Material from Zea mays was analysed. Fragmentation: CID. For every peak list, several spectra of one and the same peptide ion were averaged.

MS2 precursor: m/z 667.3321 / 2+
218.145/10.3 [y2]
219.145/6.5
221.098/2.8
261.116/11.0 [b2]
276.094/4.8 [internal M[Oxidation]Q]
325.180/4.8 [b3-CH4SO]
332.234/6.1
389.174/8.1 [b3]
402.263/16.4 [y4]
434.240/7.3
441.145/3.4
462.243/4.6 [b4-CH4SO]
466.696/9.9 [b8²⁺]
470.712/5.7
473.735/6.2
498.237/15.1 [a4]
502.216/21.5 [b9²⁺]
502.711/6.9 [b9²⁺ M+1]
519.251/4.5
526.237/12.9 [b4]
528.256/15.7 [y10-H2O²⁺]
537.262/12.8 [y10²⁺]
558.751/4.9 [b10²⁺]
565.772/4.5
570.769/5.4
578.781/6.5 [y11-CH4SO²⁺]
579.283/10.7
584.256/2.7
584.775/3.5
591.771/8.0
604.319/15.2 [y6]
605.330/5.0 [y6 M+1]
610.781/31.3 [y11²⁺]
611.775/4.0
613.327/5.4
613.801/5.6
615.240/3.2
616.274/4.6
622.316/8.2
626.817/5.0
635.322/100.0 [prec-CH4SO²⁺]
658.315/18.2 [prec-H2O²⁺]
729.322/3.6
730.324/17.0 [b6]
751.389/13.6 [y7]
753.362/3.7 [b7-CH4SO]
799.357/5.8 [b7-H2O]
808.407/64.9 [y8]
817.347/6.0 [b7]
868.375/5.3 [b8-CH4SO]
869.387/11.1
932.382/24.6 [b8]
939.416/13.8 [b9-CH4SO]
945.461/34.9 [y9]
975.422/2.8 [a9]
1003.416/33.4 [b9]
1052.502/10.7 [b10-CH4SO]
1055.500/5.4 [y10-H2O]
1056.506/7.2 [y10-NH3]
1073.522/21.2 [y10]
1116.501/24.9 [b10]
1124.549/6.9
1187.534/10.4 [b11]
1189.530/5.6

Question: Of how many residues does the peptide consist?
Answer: 12 residues long.

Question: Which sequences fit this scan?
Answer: LM[Oxidation]QHGFSDAIAK
Reliability: very strong